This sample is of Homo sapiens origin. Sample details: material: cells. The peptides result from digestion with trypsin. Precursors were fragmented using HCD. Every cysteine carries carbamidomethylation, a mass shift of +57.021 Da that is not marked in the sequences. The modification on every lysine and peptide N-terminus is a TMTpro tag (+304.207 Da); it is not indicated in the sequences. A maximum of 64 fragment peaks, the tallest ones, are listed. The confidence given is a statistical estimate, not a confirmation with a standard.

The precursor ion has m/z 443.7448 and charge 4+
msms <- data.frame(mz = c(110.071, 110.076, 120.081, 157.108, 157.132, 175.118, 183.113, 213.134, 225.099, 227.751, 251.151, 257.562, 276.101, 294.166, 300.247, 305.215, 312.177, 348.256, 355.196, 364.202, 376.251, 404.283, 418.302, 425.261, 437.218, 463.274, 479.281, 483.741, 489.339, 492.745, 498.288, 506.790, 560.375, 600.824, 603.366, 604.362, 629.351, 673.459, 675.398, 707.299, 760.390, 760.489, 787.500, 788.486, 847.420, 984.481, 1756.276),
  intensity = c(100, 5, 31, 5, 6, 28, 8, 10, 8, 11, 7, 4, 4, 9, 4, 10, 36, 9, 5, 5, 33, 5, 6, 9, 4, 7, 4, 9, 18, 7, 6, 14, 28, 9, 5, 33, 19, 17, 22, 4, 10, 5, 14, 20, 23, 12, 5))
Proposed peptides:
  ALDAIHSMGFIHR (0.99)
Modifications: only the fixed ones
Elemental formula: C73[13C]7H127N21[15N]2O20S
Calculated monoisotopic mass: 1770.9524 Da
Share of listed intensity explained: 78%
Cleavages seen: 12 of 12
Taxon: Homo sapiens
Specificity: one end was not made by the enzyme
Stretches of unproven order: none
Interpreted peaks: 110.071 is immonium H, 120.081 is immonium F, 157.108 is y(1)-H2O, 175.118 is y(1), 213.134 is y(3)++, 225.099 is internal HS, 251.151 is internal IH, 276.101 is internal SMG, 294.166 is y(2)-H2O, 305.215 is intact tag, 312.177 is y(2), 348.256 is a(1), 376.251 is b(1), 425.261 is y(3), 463.274 is b(6)++, 483.741 is y(8)-H2O++, 489.339 is b(2), 492.745 is y(8)++, 506.790 is b(7)++, 600.824 is b(9)++, 604.362 is b(3), 629.351 is y(5), 675.398 is b(4), 760.390 is y(6), 760.489 is a(5), 788.486 is b(5), 847.420 is y(7), 984.481 is y(8)